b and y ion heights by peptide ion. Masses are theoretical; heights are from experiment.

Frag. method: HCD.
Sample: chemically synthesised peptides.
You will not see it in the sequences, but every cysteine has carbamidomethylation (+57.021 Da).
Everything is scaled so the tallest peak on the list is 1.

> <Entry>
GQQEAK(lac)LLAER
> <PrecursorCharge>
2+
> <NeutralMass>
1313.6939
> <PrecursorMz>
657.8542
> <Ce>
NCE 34
175.119|0.39 <y1>; 186.087|0.45 <b2>; 304.162|0.15 <y2>; 314.146|0.14 <b3>; 375.199|0.53 <y3>; 401.245|0.03 <y6++>
436.764|0.01 <y7++>; 443.188|0.06 <b4>; 488.283|0.53 <y4>; 514.226|0.03 <b5>; 565.314|0.01 <y9++>; 601.367|0.72 <y5>
714.342|0.03 <b6>; 801.483|0.65 <y6>; 827.426|0.01 <b7>; 872.520|1.00 <y7>; 1001.563|0.88 <y8>; 1011.547|0.01 <b9>
1129.621|0.82 <y9>

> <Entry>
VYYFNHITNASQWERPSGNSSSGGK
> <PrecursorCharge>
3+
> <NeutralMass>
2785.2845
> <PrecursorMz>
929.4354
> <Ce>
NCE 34
147.113|0.45 <y1>; 204.134|0.26 <y2>; 261.156|0.36 <y3>; 263.139|1.00 <b2>; 348.188|0.24 <y4>; 426.202|0.30 <b3>
693.316|0.13 <y8>; 782.361|0.20 <y15++>; 824.373|0.29 <b6>; 874.901|0.13 <y17++>; 877.401|0.40 <y10>; 877.402|0.40 <b14++>
925.425|0.60 <y18++>; 981.967|0.19 <y19++>; 1050.496|0.16 <y20++>; 1162.545|0.15 <y12>; 1563.715|0.13 <y15>

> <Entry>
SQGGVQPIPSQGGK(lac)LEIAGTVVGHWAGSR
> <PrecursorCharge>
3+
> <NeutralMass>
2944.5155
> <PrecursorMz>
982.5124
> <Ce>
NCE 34
175.119|0.10 <y1>; 216.098|0.22 <b2>; 262.151|0.03 <y2>; 273.119|0.08 <b3>; 319.172|0.14 <y3>; 330.141|0.14 <b4>
390.210|0.16 <y4>; 429.209|0.23 <b5>; 435.222|0.03 <y8++>; 557.268|0.15 <b6>; 576.289|0.22 <y5>; 599.310|0.07 <y12++>
655.852|0.05 <y13++>; 713.348|0.15 <y6>; 767.405|0.18 <b8>; 770.369|0.38 <y7>; 869.438|0.47 <y8>; 933.995|0.08 <y18++>
968.506|0.13 <y9>; 989.516|0.07 <b20++>; 1041.540|0.05 <y20++>; 1069.554|0.14 <y10>; 1090.066|1.00 <y21++>; 1126.575|0.55 <y11>
1146.608|0.05 <y22++>; 1195.135|0.36 <y23++>; 1197.612|0.61 <y12>; 1310.696|0.24 <y13>; 1439.739|0.29 <y14>; 1552.823|0.17 <y15>
1809.961|0.04 <y17>; 1866.982|0.07 <y18>

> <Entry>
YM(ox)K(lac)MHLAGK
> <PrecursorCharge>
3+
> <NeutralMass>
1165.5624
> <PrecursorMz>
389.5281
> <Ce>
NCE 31
147.113|0.73 <y1>; 194.631|0.02 <y4++>; 204.134|0.56 <y2>; 263.161|0.12 <y5++>; 275.171|0.61 <y3>; 311.106|0.12 <b2>
328.681|0.14 <y6++>; 388.255|0.44 <y4>; 428.739|1.00 <y7++>; 446.706|0.07 <b6++>; 482.225|0.04 <b7++>; 502.257|0.48 <y8++>
510.736|0.01 <b8++>; 511.222|0.09 <b3>; 525.314|0.39 <y5>; 656.355|0.41 <y6>; 779.321|0.08 <b5>; 856.471|0.03 <y7>

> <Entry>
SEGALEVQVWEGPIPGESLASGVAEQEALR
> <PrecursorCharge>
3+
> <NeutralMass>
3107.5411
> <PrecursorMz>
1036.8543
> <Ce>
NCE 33
175.119|0.54 <y1>; 217.082|0.13 <b2>; 274.103|0.25 <b3>; 345.140|0.19 <b4>; 359.240|0.12 <y3>; 458.225|0.12 <b5>
587.267|0.24 <b6>; 616.341|0.29 <y5>; 745.384|0.38 <y6>; 807.410|0.41 <y16++>; 814.394|0.12 <b8>; 816.421|0.69 <y7>
913.463|0.26 <b9>; 915.489|0.31 <y8>; 972.511|0.71 <y9>; 1059.543|1.00 <y10>; 1130.580|0.94 <y11>; 1228.584|0.16 <b11>
1243.664|0.28 <y12>; 1330.696|0.21 <y13>; 1495.743|0.17 <b14>; 1613.813|0.45 <y16>

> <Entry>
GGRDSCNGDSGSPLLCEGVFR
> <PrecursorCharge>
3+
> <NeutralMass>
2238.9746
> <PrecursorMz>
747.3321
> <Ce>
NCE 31
115.050|0.04 <b2>; 175.119|0.51 <y1>; 271.151|0.02 <b3>; 304.164|0.14 <y5++>; 322.187|0.23 <y2>; 384.179|0.07 <y6++>
421.256|0.02 <y3>; 440.721|0.01 <y7++>; 473.210|0.10 <b5>; 478.277|0.57 <y4>; 532.197|0.04 <b11++>; 545.789|0.63 <y9++>
589.305|0.04 <y10++>; 607.320|0.32 <y5>; 633.241|0.18 <b6>; 737.323|0.06 <b15++>; 767.350|0.90 <y6>; 880.435|0.74 <y7>
910.370|0.02 <b18++>; 985.423|0.02 <y18++>; 993.519|0.12 <y8>; 1063.473|0.01 <y19++>; 1090.571|1.00 <y9>; 1177.603|0.02 <y10>
1234.625|0.08 <y11>; 1321.657|0.03 <y12>

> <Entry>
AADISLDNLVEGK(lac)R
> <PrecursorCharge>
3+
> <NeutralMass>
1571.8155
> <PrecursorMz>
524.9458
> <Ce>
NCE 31
143.081|0.35 <b2>; 175.119|0.79 <y1>; 258.108|0.34 <b3>; 330.687|0.08 <y5++>; 371.193|0.12 <b4>; 432.257|0.35 <y3>
458.225|0.12 <b5>; 561.299|1.00 <y4>; 571.309|0.13 <b6>; 660.367|0.63 <y5>; 751.396|0.03 <y13++>; 773.452|0.05 <y6>
800.378|0.13 <b8>; 887.495|0.03 <y7>; 913.463|0.10 <b9>; 1002.521|0.07 <y8>

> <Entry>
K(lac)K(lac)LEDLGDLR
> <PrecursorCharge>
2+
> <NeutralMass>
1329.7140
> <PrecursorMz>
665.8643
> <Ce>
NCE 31
175.119|1.00 <y1>; 288.203|0.61 <y2>; 401.239|0.46 <b2>; 460.251|0.11 <y4>; 565.806|0.04 <y9++>; 573.336|0.16 <y5>
643.366|0.06 <b4>; 688.362|0.14 <y6>; 758.393|0.05 <b5>; 817.405|0.29 <y7>; 871.477|0.07 <b6>; 930.489|0.46 <y8>
1043.526|0.10 <b8>; 1130.605|0.08 <y9>

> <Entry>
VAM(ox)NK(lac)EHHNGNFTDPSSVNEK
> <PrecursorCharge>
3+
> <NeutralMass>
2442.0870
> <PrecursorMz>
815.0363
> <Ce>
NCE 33
147.113|0.10 <y1>; 171.113|0.16 <b2>; 276.155|0.07 <y2>; 318.148|0.05 <b3>; 380.695|0.08 <y7++>; 390.198|0.22 <y3>
432.191|0.03 <b4>; 489.267|0.07 <y4>; 575.259|0.03 <b9++>; 576.299|0.08 <y5>; 603.770|0.04 <b10++>; 632.307|0.03 <b5>
660.791|0.13 <b11++>; 663.331|0.07 <y6>; 734.325|0.05 <b12++>; 760.384|1.00 <y7>; 841.880|0.05 <y15++>; 842.363|0.13 <b14++>
875.411|0.16 <y8>; 898.409|0.04 <b7>; 976.458|0.19 <y9>; 1006.459|0.03 <y17++>; 1035.468|0.04 <b8>; 1063.480|0.07 <y18++>
1123.527|0.08 <y10>; 1136.998|0.03 <y19++>; 1149.511|0.03 <b9>; 1294.591|0.06 <y12>; 1408.634|0.05 <y13>; 1545.693|0.03 <y14>
1683.718|0.04 <b14>

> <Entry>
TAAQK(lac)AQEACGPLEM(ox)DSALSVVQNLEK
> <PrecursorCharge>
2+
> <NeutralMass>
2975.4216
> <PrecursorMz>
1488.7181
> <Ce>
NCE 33
173.092|0.20 <b2>; 244.129|0.24 <b3>; 372.188|0.20 <b4>; 503.282|0.61 <y4>; 572.304|0.47 <b5>; 631.341|0.45 <y5>
730.409|1.00 <y6>; 829.478|0.43 <y7>; 916.510|0.66 <y8>; 1029.594|0.32 <y9>; 1187.663|0.39 <y11>

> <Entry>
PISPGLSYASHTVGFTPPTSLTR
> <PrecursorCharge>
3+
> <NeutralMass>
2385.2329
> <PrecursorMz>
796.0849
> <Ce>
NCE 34
175.119|0.34 <y1>; 211.144|0.75 <b2>; 298.176|0.61 <b3>; 386.222|0.22 <y7++>; 389.251|0.03 <y3>; 452.250|0.06 <b5>
476.283|0.05 <y4>; 577.330|0.04 <y5>; 606.306|0.04 <b12++>; 674.383|0.18 <y6>; 771.436|1.00 <y7>; 872.484|0.31 <y8>
911.460|0.08 <y17++>; 996.513|0.14 <y19++>; 1019.552|0.20 <y9>; 1045.039|0.41 <y20++>; 1076.573|0.78 <y10>; 1088.555|0.36 <y21++>
1175.642|0.46 <y11>; 1276.690|0.37 <y12>; 1413.749|0.16 <y13>; 1500.781|0.15 <y14>; 1571.818|0.10 <y15>; 1821.913|0.05 <y17>

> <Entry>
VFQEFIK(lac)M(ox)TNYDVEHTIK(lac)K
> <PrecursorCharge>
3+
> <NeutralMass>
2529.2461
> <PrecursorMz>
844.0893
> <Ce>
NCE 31
147.113|0.70 <y1>; 247.144|0.85 <b2>; 347.229|1.00 <y2>; 349.713|0.05 <y5++>; 375.203|0.57 <b3>; 460.313|0.42 <y3>
504.245|0.53 <b4>; 521.282|0.18 <y8++>; 561.361|0.36 <y4>; 602.814|0.05 <y9++>; 651.314|0.11 <b5>; 659.836|0.12 <y10++>
698.420|0.48 <y5>; 710.359|0.40 <y11++>; 764.398|0.05 <b6>; 783.877|0.46 <y12++>; 827.462|0.39 <y6>; 883.935|0.85 <y13++>
926.531|0.26 <y7>; 940.477|0.60 <y14++>; 964.514|0.05 <b7>; 1014.011|0.35 <y15++>; 1041.557|0.47 <y8>; 1078.533|0.29 <y16++>
1092.520|0.02 <b17++>; 1111.549|0.07 <b8>; 1142.562|0.17 <y17++>; 1192.578|0.12 <b18++>; 1204.621|0.46 <y9>; 1318.664|0.14 <y10>
1326.640|0.03 <b10>; 1419.711|0.42 <y11>; 1489.703|0.01 <b11>; 1566.747|0.14 <y12>